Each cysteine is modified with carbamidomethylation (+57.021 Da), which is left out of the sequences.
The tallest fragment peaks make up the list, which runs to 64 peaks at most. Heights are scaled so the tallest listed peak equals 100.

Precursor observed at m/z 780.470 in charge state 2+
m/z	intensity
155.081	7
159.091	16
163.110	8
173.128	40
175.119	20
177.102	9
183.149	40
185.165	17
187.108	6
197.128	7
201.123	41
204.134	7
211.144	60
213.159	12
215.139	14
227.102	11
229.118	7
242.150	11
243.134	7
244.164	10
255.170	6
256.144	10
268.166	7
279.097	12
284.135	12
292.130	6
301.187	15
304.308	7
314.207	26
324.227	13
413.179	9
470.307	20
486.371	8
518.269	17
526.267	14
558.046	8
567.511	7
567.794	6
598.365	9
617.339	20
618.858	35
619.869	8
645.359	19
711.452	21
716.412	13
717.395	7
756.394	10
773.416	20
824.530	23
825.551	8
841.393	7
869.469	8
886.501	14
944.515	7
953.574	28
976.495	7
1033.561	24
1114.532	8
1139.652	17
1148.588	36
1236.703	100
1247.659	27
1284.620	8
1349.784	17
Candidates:
1. IPLPWELLQPVVR - 99%
PTMs: none
Monoisotopic mass: 1558.9235 Da
Explained intensity: 42%
Bonds covered: 9 of 12
Measured neutral mass: 1558.925 Da
Order not fixed by the main ion series: I1-P2, P10-V12
Peak identities:
  175.119 y1
  470.307 y4
  598.365 y5
  711.452 y6
  824.530 y7
  953.574 y8
  1139.652 y9
  1236.703 y10
  618.858 y10++
  1349.784 y11
  211.144 b2
  324.227 b3
  183.149 a2
  413.179 internal PWE
  526.267 internal LPWE
  159.091 imm. W

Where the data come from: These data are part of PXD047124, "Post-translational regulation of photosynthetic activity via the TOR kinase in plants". Sampled organism(s): Nicotiana benthamiana. For digestion, trypsin was used. Data were collected with HCD fragmentation on Q Exactive.